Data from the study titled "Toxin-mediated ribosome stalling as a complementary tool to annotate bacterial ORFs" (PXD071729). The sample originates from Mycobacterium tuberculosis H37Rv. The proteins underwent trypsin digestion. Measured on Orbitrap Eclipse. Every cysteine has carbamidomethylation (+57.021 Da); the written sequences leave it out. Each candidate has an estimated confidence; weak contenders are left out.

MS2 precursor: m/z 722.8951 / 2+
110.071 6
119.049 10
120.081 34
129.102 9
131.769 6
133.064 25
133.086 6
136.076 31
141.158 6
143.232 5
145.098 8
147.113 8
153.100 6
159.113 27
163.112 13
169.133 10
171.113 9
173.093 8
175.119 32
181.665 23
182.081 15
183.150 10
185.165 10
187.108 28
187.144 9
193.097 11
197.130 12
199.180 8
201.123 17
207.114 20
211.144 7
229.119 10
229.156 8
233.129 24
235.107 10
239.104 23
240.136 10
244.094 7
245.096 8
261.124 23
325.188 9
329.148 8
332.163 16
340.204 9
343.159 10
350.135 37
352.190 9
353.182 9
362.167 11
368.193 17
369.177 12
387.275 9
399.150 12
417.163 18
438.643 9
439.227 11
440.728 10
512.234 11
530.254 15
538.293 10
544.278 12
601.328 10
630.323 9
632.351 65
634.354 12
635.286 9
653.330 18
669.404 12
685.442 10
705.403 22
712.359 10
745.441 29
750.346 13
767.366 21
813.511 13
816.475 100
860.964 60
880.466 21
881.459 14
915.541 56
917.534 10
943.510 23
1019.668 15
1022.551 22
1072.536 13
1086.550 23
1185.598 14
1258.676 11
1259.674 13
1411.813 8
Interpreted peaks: 175.119 (y1 +R), 632.351 (y6), 745.441 (y7 +L), 816.475 (y8 +A), 915.541 (y9 +V), 1258.676 (y12 +DDL), 187.108 (b2 +SV), 417.163 (b4 +DD), 530.254 (b5 +L), 399.150 (b4-18), 512.234 (b5-18), 159.113 (a2), 120.081 (imm F), 1259.674 (y12 13C)
Top hit: SVDDLVALPVFGGR 99%
Error: +2.4 ppm; Explained intensity: 31%; Bonds covered: 7 of 13; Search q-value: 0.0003; From protein: Conserved hypothetical alanine rich protein (Rv2681, I6XF17); Position in protein: 289-302; Species: Mycobacterium tuberculosis; Order not fixed by the main ion series: S1-V2, P9-G13